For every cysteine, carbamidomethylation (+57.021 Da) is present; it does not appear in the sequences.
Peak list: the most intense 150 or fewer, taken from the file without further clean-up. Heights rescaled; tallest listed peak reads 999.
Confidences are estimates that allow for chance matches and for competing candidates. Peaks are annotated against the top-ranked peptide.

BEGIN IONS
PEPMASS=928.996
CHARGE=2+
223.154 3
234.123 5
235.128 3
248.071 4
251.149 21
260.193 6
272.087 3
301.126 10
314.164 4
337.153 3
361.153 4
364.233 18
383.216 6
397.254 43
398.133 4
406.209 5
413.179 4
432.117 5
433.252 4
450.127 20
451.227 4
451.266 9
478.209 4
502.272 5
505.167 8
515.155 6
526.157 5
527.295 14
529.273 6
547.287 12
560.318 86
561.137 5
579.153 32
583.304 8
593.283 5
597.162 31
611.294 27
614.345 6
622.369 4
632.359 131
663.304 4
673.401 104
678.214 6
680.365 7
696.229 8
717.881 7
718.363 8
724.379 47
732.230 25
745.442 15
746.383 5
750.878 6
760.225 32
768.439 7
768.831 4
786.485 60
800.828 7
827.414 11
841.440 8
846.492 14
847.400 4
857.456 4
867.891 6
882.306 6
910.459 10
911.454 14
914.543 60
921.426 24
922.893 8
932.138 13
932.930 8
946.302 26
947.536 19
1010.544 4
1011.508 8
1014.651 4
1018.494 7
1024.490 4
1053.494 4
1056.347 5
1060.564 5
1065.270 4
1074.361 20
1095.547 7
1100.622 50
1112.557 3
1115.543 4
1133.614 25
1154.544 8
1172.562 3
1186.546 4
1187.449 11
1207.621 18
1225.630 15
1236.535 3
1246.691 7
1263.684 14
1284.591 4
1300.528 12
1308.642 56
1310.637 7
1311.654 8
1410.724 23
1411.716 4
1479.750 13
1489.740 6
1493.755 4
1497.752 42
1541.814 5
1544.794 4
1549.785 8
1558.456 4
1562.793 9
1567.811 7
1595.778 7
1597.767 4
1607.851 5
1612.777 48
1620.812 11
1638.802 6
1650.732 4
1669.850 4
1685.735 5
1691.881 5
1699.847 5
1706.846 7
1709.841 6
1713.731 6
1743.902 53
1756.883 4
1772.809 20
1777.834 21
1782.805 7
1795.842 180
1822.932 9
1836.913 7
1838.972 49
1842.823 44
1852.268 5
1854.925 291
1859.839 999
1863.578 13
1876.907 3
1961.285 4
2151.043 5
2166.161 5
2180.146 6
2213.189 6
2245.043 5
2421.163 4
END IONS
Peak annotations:
223.154  a2+
251.149  b2+
260.193  y2+
364.233  b3+
433.252  b4-H2O+
451.266  b4+
583.304  a5+
593.283  b5-H2O+
611.294  b5+
614.345  y6-H2O+
632.359  y6+
724.379  b6+
745.442  y7+
846.492  y8+
910.459  b7+
947.536  y9+
1011.508  b8+
1112.557  b9+
1133.614  y10+
1207.621  b10-H2O+
1225.630  b10+
1246.691  y11+
1493.755  y13+
1743.902  y15+
Best candidate: IHLSCIWTTIPSSTLK
Confidence in the match: 90%
Modifications: only the fixed ones; Formula: C84H137N21O24S; Theoretical neutral mass: 1855.9866 Da; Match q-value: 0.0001; Organism: Mus musculus; Precursor neutral mass: 1855.977 Da; Stretches of unproven order: P11-T14, L15-K16

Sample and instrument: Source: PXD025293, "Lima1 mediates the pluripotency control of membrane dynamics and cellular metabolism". Source species: Mus musculus. Conditions of this sample: treatment: proximity-dependent biotinylation of Lima1 interactors; extract: anti-biotin antibody enrichment of biotinylated peptides. The protease used was trypsin. MS instrument: timsTOF Pro. Multiply charged fragments may be listed at their singly charged m/z, since the data were charge-deconvoluted.